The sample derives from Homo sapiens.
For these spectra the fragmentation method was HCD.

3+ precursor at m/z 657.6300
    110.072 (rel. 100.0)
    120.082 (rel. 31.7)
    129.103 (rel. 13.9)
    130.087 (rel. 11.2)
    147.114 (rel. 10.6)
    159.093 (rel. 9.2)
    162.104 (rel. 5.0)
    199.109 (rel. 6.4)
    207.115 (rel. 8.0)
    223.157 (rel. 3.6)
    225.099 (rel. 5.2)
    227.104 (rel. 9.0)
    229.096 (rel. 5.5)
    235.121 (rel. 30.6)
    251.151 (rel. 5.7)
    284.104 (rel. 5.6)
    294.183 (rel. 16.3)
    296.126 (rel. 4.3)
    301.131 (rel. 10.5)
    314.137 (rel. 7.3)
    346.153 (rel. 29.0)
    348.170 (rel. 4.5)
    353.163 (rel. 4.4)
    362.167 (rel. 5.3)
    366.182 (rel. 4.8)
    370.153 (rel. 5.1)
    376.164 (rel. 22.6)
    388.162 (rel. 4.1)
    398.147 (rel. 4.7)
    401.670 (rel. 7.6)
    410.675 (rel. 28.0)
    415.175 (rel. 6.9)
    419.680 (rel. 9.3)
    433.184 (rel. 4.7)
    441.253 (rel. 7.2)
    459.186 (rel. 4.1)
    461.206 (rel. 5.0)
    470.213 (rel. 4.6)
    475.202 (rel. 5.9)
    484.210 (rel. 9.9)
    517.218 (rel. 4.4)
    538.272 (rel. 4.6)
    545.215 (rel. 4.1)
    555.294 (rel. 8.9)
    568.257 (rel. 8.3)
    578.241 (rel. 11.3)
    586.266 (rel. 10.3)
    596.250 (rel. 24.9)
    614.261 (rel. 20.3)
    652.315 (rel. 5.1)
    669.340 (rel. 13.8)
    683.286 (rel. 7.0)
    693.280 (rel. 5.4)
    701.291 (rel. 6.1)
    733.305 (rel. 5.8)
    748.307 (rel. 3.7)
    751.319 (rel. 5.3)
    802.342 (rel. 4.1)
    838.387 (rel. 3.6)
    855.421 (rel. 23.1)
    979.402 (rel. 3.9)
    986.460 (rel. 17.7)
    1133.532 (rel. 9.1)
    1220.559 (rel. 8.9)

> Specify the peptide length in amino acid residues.
15 amino acid residues.

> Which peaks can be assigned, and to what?
y1 +K = 147.11, y2 +F = 294.18, y3 +F = 441.25, y4 +N = 555.29, y5 +N = 669.34, y6 +W = 855.42, y7 +M = 986.46, y8 +F = 1133.53, y9 +S = 1220.56, b2 +HP = 235.12, b5 +ESY = 614.26, b6 +H = 751.32, b6 2+ = 376.16, b7 2+ +S = 419.68, y1-H2O = 129.10, y1-NH3 = 130.09, y4-NH3 = 538.27, y5-NH3 = 652.32, y6-NH3 = 838.39, b3-H2O = 346.15, b4-H2O = 433.18, b5-H2O = 596.25, b6-H2O = 733.31, b7-H2O 2+ = 410.68, b8-H2O 2+ = 484.21, a5 = 586.27, internal PE-CO = 199.11, internal HS = 225.10, internal PE = 227.10, internal NN = 229.10, internal PES-H2O = 296.13, internal YH = 301.13, internal PES = 314.14, internal SYH-H2O = 370.15, internal SYH = 388.16, internal WNN = 415.18, internal PESYHS = 701.29, immonium H = 110.07, immonium F = 120.08, immonium W = 159.09

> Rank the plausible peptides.
* HPESYHSFMWNNFFK (prob. 99%)